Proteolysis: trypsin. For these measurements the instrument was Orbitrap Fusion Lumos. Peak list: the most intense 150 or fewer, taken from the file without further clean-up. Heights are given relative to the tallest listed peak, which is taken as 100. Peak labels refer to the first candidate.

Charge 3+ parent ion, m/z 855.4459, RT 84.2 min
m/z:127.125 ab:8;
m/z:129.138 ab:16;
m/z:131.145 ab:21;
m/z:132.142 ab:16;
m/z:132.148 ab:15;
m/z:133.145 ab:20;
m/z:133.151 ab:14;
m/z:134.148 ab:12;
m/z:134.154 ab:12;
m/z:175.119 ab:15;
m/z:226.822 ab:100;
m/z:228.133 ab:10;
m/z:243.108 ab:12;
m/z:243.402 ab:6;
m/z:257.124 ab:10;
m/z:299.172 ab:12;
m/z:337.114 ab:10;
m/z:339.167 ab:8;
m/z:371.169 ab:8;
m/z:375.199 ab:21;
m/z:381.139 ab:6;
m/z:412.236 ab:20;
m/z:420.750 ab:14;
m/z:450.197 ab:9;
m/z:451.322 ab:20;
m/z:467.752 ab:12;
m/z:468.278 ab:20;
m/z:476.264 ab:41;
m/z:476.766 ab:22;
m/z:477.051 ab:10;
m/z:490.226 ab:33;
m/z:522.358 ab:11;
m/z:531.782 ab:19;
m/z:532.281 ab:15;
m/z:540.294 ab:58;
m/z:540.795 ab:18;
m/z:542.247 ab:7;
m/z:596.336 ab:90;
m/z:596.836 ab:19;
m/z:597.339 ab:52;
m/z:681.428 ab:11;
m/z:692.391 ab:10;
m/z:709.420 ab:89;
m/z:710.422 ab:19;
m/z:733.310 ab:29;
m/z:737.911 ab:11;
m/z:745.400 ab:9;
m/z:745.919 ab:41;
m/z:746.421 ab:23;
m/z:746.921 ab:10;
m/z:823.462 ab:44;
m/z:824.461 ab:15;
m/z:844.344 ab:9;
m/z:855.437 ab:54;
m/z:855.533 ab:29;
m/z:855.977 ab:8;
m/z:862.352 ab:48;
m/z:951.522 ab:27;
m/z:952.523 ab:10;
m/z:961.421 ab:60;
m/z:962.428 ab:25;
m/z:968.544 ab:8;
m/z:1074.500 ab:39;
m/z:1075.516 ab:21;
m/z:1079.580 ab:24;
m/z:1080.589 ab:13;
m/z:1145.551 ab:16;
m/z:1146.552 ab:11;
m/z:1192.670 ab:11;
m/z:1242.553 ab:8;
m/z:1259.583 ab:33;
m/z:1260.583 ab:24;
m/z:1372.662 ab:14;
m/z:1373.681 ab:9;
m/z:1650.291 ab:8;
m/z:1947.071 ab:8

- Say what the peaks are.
  - 175.119: y1
- 375.199: y3
- 490.226: y4
- 733.310: y6
- 862.352: y7
- 961.421: y8
- 1074.500: y9
- 1145.551: y10
- 1259.583: y11
- 1372.662: y12
- 468.278: b1
- 596.336: b2
- 709.420: b3
- 823.462: b4
- 951.522: b5
- 1079.580: b6
- 1192.670: b7
- 844.344: y7-18
- 1242.553: y11-17
- 692.391: b3-17
- 681.428: a3
- 228.133: int(IN)
- 243.108: int(NQ)
- 257.124: int(QQ)
- 299.172: int(LNA)
- 371.169: int(NQQ)
- 127.125: tag reporter
- 129.138: tag reporter
- 131.145: tag reporter
- 132.142: tag reporter
- 132.148: tag reporter
- 133.145: tag reporter
- 133.151: tag reporter
- 134.148: tag reporter
- 134.154: tag reporter
- 597.339: b2 13C
- 710.422: b3 13C
- 824.461: b4 13C
- 952.523: b5 13C
- 962.428: y8 13C
- 1080.589: b6 13C
- 1146.552: y10 13C
- 1260.583: y11 13C

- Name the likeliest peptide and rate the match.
  [TMTpro]-YQINQQLLNALVEQDDAER
How sure: almost certain

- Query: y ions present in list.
  y1, y3, y4, y6, y7, y8, y9, y10, y11 and y12.